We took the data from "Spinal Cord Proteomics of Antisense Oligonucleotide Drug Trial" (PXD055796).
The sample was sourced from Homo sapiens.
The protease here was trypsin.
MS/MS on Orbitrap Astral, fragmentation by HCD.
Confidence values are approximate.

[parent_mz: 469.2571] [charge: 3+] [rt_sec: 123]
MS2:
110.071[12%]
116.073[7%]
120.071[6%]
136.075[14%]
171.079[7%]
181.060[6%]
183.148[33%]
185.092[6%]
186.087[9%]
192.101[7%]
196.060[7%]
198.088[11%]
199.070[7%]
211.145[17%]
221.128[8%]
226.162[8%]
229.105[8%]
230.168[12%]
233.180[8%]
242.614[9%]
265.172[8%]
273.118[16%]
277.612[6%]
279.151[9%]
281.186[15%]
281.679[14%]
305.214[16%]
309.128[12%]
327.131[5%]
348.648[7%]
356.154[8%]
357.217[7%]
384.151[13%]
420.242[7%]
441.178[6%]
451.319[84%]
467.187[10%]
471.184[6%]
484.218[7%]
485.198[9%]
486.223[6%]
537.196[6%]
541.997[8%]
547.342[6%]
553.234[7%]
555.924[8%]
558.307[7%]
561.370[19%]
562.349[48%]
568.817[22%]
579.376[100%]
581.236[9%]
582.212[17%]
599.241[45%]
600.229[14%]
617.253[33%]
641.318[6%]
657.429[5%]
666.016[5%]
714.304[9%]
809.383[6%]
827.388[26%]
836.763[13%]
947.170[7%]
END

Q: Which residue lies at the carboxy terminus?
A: Lysine (K).

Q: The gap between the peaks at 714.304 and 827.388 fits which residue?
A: The observed gap, 113.084, agrees with the residue mass of leucine or isoleucine (L/I), 113.084.

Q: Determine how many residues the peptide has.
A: A total of 10 residues.

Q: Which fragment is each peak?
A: 183.148: int PL-CO; 186.087: int GQ; 198.088: b2-H2O; 199.070: b2-NH3; 211.145: int PL; 226.162: y1++; 273.118: b3; 281.679: y2-NH3++; 305.214: intact tag; 384.151: b4-NH3; 451.319: y1; 484.218: b5-H2O; 485.198: b5-NH3; 561.370: y2-H2O; 562.349: y2-NH3; 579.376: y2; 599.241: b6-H2O; 600.229: b6-NH3; 617.253: b6; 714.304: b7; 809.383: b8-H2O; 827.388: b8

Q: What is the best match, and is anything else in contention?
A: QSGQTDPLQK[TMTpro]
Match probability: 99%

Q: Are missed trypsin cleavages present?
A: None present.

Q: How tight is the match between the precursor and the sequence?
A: The calculated m/z is 469.2584, so the error is -2.8 ppm.

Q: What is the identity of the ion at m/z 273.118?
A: That peak, m/z 273.118, is b3: the first 3 residues (QSG), charge 1+.

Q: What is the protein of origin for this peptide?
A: Ras GTPase-activating-like protein IQGAP1 (IQGAP1, P46940), residues 359 to 368.